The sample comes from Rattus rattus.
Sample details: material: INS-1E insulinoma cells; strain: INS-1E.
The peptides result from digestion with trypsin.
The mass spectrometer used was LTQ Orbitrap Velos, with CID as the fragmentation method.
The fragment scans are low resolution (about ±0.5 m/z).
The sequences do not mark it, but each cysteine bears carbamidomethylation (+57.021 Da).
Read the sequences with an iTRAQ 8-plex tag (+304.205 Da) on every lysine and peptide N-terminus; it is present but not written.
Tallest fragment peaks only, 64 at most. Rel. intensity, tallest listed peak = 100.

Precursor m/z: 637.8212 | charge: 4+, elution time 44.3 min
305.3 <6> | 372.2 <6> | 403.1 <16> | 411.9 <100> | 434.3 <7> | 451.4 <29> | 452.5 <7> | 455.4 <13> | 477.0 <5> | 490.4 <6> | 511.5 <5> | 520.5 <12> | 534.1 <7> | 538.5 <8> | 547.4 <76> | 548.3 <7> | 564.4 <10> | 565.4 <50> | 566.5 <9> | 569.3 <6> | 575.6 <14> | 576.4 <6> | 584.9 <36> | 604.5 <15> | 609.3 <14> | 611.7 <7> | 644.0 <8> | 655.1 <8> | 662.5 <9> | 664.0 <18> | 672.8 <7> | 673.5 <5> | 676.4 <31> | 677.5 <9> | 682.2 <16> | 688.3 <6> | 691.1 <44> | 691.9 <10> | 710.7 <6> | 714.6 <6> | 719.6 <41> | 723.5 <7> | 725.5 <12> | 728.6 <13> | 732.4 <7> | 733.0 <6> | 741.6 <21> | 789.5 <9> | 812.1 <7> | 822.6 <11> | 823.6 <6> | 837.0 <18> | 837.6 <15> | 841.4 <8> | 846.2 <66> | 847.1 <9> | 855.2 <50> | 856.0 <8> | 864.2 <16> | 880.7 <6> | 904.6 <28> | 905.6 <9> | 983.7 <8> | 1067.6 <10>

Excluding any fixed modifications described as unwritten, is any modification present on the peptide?
No reportable modification.

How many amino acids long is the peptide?
A total of 17 residues.

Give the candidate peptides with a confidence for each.
EIEIDYTGTEPSSPCNK [confident]

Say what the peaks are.
411.9,y4++
451.4,y1
452.5,y1 iso1
455.4,y5++
547.4,b2 or y2-H2O
565.4,y2
566.5,y2 iso1
584.9,b7++
604.5,b8-H2O++
655.1,b9-H2O++
662.5,y9++
664.0,b9++
676.4,b3
677.5,b3 iso1
691.1,y10++
719.6,b10-H2O++
725.5,y3
728.6,b10++
732.4,y11-H2O++
741.6,y11++
789.5,b4
822.6,y4
823.6,y4 iso1
855.2,b13-H2O++
864.2,b13++
880.7,y13++
904.6,b5
905.6,b5 iso1
983.7,b15-H2O++
1067.6,b6

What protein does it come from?
Cell cycle control protein (Tmem30a, A0A0G2JXG3, Rattus norvegicus), residues 77 to 93.

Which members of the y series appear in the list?
y1, y2, y3, y4, y5, y9, y10, y11 and y13.

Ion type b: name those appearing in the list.
b3, b4, b5, b6, b7, b9, b10 and b13.